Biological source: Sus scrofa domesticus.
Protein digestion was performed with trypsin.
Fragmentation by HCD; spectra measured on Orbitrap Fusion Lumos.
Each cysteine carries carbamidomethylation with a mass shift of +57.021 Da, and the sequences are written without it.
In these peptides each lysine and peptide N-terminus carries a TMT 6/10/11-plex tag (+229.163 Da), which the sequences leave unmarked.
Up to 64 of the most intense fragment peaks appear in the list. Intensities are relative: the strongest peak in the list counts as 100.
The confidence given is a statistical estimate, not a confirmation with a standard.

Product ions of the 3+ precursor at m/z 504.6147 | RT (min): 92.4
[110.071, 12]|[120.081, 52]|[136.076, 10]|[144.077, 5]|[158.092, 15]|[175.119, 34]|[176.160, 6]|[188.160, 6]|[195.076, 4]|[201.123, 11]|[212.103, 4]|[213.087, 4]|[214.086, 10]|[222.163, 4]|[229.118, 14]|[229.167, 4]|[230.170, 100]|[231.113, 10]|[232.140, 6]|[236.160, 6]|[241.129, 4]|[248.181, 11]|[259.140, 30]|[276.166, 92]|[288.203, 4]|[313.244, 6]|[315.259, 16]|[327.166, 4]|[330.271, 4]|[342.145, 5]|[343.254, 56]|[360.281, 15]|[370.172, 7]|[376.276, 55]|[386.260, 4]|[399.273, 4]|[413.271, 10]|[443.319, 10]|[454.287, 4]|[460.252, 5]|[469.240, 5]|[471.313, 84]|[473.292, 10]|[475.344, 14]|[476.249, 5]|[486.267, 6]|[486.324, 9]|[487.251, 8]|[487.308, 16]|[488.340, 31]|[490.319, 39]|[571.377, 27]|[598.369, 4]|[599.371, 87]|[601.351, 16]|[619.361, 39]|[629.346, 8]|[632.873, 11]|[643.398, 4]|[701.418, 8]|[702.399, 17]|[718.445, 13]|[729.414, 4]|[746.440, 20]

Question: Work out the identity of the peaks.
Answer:
- 376.28: y(1)
- 490.32: y(2)
- 619.36: y(3)
- 343.25: b(1)
- 471.31: b(2)
- 599.37: b(3)
- 746.44: b(4)
- 473.29: y(2)-NH3
- 601.35: y(3)-H2O
- 702.40: y(4)-CH4SO
- 454.29: b(2)-NH3
- 729.41: b(4)-NH3
- 315.26: a(1)
- 443.32: a(2)
- 571.38: a(3)
- 718.45: a(4)
- 120.08: imm F
- 230.17: tag ion

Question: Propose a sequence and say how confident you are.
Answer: LQQFM(ox)ENK (0.99)